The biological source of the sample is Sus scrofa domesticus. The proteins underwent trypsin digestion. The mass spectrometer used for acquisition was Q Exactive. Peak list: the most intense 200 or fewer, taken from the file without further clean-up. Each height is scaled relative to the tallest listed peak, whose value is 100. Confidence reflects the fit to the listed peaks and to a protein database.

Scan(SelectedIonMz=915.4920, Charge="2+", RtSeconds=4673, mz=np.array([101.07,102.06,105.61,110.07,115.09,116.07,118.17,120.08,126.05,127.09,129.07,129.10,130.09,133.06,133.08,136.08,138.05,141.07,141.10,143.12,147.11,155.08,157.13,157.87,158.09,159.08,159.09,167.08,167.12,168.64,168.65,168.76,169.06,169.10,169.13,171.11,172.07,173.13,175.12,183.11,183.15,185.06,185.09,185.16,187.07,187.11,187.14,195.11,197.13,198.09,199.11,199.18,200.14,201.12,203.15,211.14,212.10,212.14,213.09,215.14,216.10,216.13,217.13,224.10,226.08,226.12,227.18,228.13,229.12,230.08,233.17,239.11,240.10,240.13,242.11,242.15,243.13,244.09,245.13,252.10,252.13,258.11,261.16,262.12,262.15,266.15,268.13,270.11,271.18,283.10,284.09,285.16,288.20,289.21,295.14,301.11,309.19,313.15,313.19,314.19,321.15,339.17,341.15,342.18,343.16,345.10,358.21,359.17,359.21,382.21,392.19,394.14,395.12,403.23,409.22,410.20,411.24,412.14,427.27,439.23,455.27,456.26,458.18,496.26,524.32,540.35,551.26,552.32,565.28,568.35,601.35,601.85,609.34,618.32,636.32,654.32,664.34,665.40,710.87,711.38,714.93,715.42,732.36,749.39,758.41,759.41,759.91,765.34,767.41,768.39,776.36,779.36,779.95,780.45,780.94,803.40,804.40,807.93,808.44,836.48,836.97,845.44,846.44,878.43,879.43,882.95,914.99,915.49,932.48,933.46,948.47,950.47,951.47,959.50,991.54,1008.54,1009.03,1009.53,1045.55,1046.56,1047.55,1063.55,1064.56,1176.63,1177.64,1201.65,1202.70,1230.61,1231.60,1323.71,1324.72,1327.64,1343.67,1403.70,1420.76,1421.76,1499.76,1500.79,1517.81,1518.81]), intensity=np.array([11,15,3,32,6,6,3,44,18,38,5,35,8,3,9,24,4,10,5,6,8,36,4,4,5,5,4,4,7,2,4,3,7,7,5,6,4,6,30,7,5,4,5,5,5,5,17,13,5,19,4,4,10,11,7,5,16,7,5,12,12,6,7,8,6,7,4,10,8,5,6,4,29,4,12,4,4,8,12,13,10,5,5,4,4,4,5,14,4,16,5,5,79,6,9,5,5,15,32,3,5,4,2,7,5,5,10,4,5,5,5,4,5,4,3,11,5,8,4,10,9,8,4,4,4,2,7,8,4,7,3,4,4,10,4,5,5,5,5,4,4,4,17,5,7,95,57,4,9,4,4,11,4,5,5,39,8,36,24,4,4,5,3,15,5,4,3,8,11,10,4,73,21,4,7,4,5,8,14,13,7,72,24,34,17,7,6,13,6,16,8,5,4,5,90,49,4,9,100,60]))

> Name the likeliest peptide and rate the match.
* ASGPPPFLLFANSQDIR [0.90]

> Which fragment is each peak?
101.07	immonium Q
120.08	immonium F
127.09	int(GP-CO)
141.07	b2-H2O
155.08	int(GP)
158.09	y1-NH3
159.08	b2
167.12	int(PP-CO)
175.12	y1
195.11	int(PP)
198.09	b3-H2O
199.18	int(LL-CO)
201.12	int(DI-CO)
216.10	b3
217.13	int(PF-CO)
224.10	int(SGP-H2O)
227.18	int(LL)
229.12	int(DI)
233.17	int(FL-CO)
242.11	int(SGP)
244.09	int(QD)
245.13	int(PF)
252.13	int(GPP)
261.16	int(FL)
271.18	y2-NH3
285.16	a4
288.20	y2
289.21	y2 isotope
295.14	b4-H2O
313.15	b4
339.17	int(SGPP)
342.18	int(PPF)
358.21	int(PFL)
382.21	a5
392.19	b5-H2O
403.23	y3
410.20	b5
439.23	int(PPPF)
455.27	int(PPFL)
568.35	int(PPFLL)
618.32	y5
636.32	b7-H2O
654.32	b7
665.40	int(PPPFLL)
715.42	int(PPFLLF)
732.36	y6
759.41	y13++
759.91	y13++ isotope
767.41	b8
803.40	y7
804.40	y7 isotope
807.93	y14++
808.44	y14++ isotope
950.47	y8
951.47	y8 isotope
1063.55	y9
1064.56	y9 isotope
1176.63	y10
1177.64	y10 isotope
1323.71	y11
1324.72	y11 isotope
1420.76	y12
1421.76	y12 isotope
1500.79	y13-NH3
1517.81	y13
1518.81	y13 isotope

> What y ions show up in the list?
y1, y2, y3, y5, y6, y7, y8, y9, y10, y11, y12, y13 and y14.

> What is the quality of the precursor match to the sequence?
theoretical_mz=915.4809; error=+12.2 ppm.

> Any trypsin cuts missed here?
There are none.